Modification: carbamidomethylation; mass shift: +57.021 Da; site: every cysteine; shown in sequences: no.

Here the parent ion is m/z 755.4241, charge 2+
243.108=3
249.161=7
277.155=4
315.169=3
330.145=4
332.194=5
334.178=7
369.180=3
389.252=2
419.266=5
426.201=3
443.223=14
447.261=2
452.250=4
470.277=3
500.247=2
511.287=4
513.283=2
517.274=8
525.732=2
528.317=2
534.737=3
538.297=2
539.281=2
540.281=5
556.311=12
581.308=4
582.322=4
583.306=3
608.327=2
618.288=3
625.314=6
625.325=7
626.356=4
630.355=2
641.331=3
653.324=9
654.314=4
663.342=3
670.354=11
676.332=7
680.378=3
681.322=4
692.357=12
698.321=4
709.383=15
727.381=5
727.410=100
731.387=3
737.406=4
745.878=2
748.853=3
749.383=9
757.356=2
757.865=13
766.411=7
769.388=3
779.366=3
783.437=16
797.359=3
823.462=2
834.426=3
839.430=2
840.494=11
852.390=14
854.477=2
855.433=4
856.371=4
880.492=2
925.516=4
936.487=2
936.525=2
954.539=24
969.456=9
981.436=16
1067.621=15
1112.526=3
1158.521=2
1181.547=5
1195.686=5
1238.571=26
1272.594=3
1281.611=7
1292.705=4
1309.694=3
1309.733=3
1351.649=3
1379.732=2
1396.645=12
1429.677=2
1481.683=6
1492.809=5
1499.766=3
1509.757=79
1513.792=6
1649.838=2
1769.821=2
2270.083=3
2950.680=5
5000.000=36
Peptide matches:
#1 LSNQLNIPINQQK (confidence 0.99)
Modifications: none; Error: +1.7 ppm; Intensity explained: 36%; Precursor neutral mass: 1508.834 Da; Order not shown by the fragments: L1-S2, N10-K13
Peak identities: 517.274 y4, 630.355 y5, 727.410 y6, 840.494 y7, 954.539 y8, 1067.621 y9, 1195.686 y10, 1309.733 y11, 315.169 b3, 443.223 b4, 556.311 b5, 670.354 b6, 783.437 b7, 880.492 b8, 500.247 y4-NH3, 823.462 y7-NH3, 1292.705 y11-NH3, 1379.732 y12-NH3, 426.201 b4-NH3, 538.297 b5-H2O, 539.281 b5-NH3, 653.324 b6-NH3, 766.411 b7-NH3, 528.317 a5, 581.308 int PINQQ

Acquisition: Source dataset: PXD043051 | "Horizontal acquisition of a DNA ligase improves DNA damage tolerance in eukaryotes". Sampled organism(s): Adineta vaga. Recorded for this sample: material: whole animal soluble protein extract. Enzymatic digestion was performed using trypsin. The data come from timsTOF Pro.